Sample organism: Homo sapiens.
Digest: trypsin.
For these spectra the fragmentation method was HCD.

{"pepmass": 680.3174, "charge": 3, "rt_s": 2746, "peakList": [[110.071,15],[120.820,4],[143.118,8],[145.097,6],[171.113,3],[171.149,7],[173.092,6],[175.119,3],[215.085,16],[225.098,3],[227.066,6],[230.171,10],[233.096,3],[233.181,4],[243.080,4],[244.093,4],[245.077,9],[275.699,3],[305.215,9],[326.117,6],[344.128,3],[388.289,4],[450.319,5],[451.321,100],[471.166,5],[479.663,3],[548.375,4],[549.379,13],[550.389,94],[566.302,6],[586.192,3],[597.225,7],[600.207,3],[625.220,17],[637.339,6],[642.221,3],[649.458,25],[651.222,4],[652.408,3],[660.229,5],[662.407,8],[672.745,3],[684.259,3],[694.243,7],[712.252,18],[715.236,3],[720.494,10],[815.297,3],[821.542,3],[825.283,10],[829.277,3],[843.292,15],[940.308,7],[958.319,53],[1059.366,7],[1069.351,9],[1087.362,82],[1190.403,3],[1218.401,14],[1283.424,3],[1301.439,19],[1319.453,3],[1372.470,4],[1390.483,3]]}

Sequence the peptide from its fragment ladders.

Precursor m/z = 680.3174, charge = 3+, neutral mass = 2037.930 Da.

y fragments, read from the C-terminus, starting with one water and one proton (19.018):
y1 451.321: +432.303 = K(+304.21)
y2 550.389: +99.068 = V
y3 649.458: +99.069 = V
y4 720.494: +71.036 = A
y5 821.542: +101.048 = T
From the final y ion to the full peptide (MH+): 1217.40 = a gap (residues unknown)

Here is the b series, read from the N-terminus and starting from a proton (1.007):
b2 245.077: +244.070 = possibly D + E, or M(+15.99) + P
b 625.220: +380.143 = a gap (residues unknown)
b 712.252: +87.032 = S
b 843.292: +131.040 = M
b 958.319: +115.027 = D
b 1087.362: +129.043 = E
b 1218.401: +131.039 = M
b 1319.453: +101.052 = T
b 1390.483: +71.030 = A
(MH+ - H2O) less the final b ion: 630.44 = a gap (residues unknown)

So far the sequence reads <gap 244.070><gap 380.143>SMDEMTAVVK[+304.2071], with masses in place of the unread parts.

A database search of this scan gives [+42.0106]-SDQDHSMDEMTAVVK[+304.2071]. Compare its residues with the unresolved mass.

244.070 = [+42.0106]-SD (calculated 244.070)
380.143 = QDH (calculated 380.144)
Whole peptide: calculated 2037.931 Da, measured 2037.930.

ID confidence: 99%
Fragment ions: {"451.32": "y1", "550.39": "y2", "275.70": "y2^2", "649.46": "y3", "720.49": "y4", "821.54": "y5", "245.08": "b2", "625.22": "b5", "712.25": "b6", "843.29": "b7", "958.32": "b8", "479.66": "b8^2", "1087.36": "b9", "1218.40": "b10", "1319.45": "b11", "660.23": "b11^2", "1390.48": "b12", "227.07": "b2-H2O", "694.24": "b6-H2O", "825.28": "b7-H2O", "940.31": "b8-H2O", "1069.35": "b9-H2O", "1301.44": "b11-H2O", "651.22": "b11-H2O^2", "1372.47": "b12-H2O", "597.23": "a5", "684.26": "a6", "815.30": "a7", "1059.37": "a9", "1190.40": "a10", "143.12": "internal AV-CO", "145.10": "internal TA-CO", "171.11": "internal AV", "173.09": "internal TA", "215.09": "internal MT-H2O", "225.10": "internal HS", "233.10": "internal MT", "244.09": "internal DQ", "471.17": "internal DHSM", "110.07": "imm(H)", "305.22": "whole tag"}